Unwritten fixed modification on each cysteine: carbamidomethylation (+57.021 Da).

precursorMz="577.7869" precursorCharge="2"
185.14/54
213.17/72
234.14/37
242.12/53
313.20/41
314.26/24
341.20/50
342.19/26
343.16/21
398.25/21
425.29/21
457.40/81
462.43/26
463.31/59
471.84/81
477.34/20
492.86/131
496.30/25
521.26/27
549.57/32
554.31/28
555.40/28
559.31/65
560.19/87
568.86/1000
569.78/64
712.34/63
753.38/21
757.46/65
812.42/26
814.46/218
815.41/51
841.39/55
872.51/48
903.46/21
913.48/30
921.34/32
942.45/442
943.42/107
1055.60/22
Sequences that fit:
  LVTEESFDSK - very high, 99%
Monoisotopic mass: 1153.5503 Da
Precursor error: +7.8 ppm
Matched intensity: 62%
Observed mass: 1153.559 Da
Peptide ends: one end was not made by the enzyme
Ions assigned:
185.14/54 = a2
213.17/72 = b2
234.14/37 = y2
242.12/53 = ?
313.20/41 = ?
314.26/24 = b3
341.20/50 = ?
342.19/26 = ?
343.16/21 = ?
398.25/21 = ?
425.29/21 = b4-18
457.40/81 = ?
462.43/26 = ?
463.31/59 = ?
471.84/81 = y8^2
477.34/20 = ?
492.86/131 = ?
496.30/25 = y4
521.26/27 = y9^2
549.57/32 = ?
554.31/28 = b5-18
555.40/28 = ?
559.31/65 = ?
560.19/87 = ?
568.86/1000 = parent-18^2
569.78/64 = ?
712.34/63 = y6
753.38/21 = ?
757.46/65 = ?
812.42/26 = ?
814.46/218 = ?
815.41/51 = ?
841.39/55 = y7
872.51/48 = ?
903.46/21 = b8-18
913.48/30 = ?
921.34/32 = b8
942.45/442 = y8
943.42/107 = y8 iso1
1055.60/22 = ?

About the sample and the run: The sample: run type: standard; material: synthetic tryptic peptide pool. Fragmentation was carried out by CID, with Orbitrap Fusion ETD as the instrument. Fragments were measured at unit resolution, so match them within 0.5 m/z. Material: synthetic peptides.